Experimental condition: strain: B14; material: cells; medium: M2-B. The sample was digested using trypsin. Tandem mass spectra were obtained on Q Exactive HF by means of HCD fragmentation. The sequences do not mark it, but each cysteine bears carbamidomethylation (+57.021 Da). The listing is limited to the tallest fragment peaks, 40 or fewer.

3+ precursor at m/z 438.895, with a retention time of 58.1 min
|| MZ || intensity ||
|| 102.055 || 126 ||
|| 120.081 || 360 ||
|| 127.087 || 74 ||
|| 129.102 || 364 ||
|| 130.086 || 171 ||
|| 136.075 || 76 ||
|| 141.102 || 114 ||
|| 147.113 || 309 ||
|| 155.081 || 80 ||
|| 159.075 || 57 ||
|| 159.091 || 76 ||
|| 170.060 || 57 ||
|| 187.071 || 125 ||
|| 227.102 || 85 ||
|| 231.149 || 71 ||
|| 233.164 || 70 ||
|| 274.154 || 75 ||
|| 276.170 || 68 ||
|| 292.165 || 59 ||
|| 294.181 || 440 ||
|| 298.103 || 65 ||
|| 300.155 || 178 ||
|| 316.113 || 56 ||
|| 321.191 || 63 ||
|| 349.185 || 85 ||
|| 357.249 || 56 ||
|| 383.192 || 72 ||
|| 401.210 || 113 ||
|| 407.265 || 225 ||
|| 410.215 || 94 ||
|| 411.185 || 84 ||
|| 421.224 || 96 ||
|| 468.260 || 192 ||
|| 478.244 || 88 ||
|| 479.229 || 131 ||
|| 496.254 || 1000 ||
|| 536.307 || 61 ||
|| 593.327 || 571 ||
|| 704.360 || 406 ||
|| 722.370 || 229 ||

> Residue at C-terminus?
That is lysine (K).

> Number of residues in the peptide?
Residues: 11.

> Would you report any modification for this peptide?
No, none.

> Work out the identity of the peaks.
immonium E = 102.055 | immonium F = 120.081 | int. GP-CO = 127.087 | y1-H2O = 129.102 | y1-NH3 = 130.086 | immonium Y = 136.075 | y1 = 147.113 | int. GP = 155.081 | int. EG-CO = 159.075 | int. EG = 187.071 | int. PE = 227.102 | b2-H2O = 274.154 | y2-H2O = 276.170 | b2 = 292.165 | y2 = 294.181 | int. EGE-H2O = 298.103 | int. GEL = 300.155 | int. EGE = 316.113 | y7-H2O++ = 401.210 | y3 = 407.265 | y7++ = 410.215 | b3-H2O = 421.224 | a4 = 468.260 | b4-H2O = 478.244 | b4-NH3 = 479.229 | b4 = 496.254 | y4 = 536.307 | y5 = 593.327 | y6-H2O = 704.360 | y6 = 722.370

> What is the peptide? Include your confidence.
KYFGPEGELFK - high

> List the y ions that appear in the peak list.
y1, y2, y3, y4, y5, y6 and y7.

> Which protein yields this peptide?
Cationic outer membrane protein OmpH (ompH_2, D8DT45), residues 101 to 111.

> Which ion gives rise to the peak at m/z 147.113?
You are looking at y1 at m/z 147.113, which corresponds to the last residue (K), charge 1+.